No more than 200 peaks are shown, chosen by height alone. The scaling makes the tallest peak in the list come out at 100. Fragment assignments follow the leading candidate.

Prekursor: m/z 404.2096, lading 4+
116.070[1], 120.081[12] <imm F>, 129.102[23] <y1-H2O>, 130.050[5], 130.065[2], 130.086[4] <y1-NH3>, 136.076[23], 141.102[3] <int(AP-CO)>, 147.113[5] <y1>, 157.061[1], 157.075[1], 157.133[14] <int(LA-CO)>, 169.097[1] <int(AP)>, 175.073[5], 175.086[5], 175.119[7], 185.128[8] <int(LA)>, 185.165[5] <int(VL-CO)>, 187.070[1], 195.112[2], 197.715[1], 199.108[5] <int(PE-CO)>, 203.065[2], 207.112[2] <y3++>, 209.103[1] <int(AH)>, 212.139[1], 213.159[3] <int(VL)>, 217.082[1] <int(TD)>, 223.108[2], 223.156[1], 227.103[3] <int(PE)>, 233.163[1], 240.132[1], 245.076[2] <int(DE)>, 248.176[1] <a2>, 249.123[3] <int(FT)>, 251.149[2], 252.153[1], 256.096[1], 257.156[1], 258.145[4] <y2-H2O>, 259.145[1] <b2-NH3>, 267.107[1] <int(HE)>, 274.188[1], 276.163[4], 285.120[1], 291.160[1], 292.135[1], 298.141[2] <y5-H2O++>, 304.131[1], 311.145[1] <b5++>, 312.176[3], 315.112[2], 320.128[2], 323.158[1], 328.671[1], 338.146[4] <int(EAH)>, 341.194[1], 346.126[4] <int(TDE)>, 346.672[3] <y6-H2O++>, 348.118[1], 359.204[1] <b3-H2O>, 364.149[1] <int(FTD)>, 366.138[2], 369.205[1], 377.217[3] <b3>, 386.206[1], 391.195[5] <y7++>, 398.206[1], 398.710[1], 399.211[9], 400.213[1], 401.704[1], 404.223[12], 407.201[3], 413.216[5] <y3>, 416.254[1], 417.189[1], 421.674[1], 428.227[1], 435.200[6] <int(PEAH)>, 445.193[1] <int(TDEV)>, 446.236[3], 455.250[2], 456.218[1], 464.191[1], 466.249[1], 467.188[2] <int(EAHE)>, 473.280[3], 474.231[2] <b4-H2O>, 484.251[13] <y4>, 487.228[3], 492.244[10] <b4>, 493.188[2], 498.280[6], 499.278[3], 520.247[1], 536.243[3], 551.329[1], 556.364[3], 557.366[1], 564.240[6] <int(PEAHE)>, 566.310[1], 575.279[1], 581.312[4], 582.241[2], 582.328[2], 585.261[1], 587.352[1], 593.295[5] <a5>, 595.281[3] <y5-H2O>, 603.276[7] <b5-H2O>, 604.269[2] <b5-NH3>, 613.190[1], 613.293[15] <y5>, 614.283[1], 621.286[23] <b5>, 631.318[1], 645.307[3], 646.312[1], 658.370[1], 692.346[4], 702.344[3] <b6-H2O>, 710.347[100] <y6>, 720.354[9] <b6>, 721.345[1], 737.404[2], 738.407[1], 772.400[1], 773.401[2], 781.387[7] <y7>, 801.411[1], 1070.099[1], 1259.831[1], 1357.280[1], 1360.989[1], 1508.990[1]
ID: KFTDEVLAPEAHEK 99%
Mods: none; Formula: C72H112N18O24; Precursor error: -0.2 ppm; Share of listed intensity explained: 64%; Bond coverage: 10 of 13; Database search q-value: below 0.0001; Species: Sordaria macrospora; Neutral mass: 1612.809 Da; Stretches of unproven order: K1-T3, H12-E13

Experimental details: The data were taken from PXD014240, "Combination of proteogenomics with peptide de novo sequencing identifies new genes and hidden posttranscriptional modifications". Sample species: Sordaria macrospora. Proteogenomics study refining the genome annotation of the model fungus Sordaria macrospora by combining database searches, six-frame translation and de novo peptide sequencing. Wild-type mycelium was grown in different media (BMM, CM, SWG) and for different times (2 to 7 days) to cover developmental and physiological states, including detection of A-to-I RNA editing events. The sample was digested using trypsin.